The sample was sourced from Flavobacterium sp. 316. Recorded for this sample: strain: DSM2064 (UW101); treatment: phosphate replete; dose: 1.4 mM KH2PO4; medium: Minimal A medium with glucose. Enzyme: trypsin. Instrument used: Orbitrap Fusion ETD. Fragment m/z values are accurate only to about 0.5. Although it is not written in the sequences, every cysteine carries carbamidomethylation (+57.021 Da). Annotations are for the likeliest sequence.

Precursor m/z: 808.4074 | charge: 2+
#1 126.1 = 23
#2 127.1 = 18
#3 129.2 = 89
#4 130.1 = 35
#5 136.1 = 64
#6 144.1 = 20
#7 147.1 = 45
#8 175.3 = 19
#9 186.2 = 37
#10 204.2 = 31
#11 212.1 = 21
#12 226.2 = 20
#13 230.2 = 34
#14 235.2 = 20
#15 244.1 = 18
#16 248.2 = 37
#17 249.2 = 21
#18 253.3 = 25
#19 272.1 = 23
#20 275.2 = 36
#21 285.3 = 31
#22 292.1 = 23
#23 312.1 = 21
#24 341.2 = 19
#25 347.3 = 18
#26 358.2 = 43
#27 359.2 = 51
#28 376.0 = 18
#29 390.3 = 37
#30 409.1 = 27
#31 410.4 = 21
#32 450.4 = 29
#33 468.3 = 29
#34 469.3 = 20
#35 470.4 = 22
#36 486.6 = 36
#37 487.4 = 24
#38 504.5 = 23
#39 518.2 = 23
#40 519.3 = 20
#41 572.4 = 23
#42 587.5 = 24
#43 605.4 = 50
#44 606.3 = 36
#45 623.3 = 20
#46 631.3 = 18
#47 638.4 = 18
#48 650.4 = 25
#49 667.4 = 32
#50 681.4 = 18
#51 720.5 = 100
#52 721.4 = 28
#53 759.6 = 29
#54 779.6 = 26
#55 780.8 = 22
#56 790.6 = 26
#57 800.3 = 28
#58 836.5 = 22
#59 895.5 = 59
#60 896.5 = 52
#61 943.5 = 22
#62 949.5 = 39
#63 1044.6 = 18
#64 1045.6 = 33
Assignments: y1 = 147.1, y2 = 248.2, y3 = 376.0, y4 = 504.5, y5 = 667.4, y7 = 943.5, y8 = 1044.6, b7 = 572.4, b9 = 836.5, b10 = 949.5, y1-H2O = 129.2, y5-NH3 = 650.4, b5-H2O = 312.1, a3 = 144.1, Y immonium = 136.1
Shortlist:
1. GGGSANKTYLYQQTK | 0.99
PTMs: none; Theoretical neutral mass: 1614.8002 Da; Precursor error: +0.0 ppm; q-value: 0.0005; Residues the ladder does not order: G1-K7